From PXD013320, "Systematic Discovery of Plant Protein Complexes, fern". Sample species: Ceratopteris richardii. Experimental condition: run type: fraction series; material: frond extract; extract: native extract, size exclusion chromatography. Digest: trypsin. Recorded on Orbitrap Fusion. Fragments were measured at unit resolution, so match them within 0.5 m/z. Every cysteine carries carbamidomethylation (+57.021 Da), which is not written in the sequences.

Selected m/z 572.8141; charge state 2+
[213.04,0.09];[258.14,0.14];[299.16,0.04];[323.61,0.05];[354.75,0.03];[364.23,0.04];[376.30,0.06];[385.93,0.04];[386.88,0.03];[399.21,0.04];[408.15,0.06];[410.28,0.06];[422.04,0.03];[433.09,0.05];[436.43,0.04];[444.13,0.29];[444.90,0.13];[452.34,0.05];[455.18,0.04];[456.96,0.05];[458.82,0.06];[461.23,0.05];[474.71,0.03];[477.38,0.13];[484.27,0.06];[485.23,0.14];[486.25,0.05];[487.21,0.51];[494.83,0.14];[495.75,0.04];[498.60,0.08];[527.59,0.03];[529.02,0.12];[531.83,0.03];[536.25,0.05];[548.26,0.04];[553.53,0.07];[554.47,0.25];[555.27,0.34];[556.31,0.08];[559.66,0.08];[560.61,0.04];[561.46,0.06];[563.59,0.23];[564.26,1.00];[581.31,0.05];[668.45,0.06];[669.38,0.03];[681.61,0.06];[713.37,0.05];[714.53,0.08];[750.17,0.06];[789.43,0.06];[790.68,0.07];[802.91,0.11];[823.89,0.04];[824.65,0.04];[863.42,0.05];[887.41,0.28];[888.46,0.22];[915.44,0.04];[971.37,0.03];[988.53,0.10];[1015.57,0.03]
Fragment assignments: 258.14: b3; 376.30: y3; 444.13: y8++; 452.34: b5-H2O; 477.38: y4; 494.83: y9++; 563.59: prec-H2O++; 668.45: b7; 669.38: b7 isotope; 887.41: y8; 988.53: y9
Plausible peptides:
1) GVTPDVVTQTK | 95%
Mods: none; Formula: C49H85N13O18; Mass error: +0.1 ppm; Explained intensity: 23%; Bonds covered: 4 of 10; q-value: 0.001; Neutral mass: 1143.614 Da; Order not shown by the fragments: G1-V2, P4-V7, Q9-K11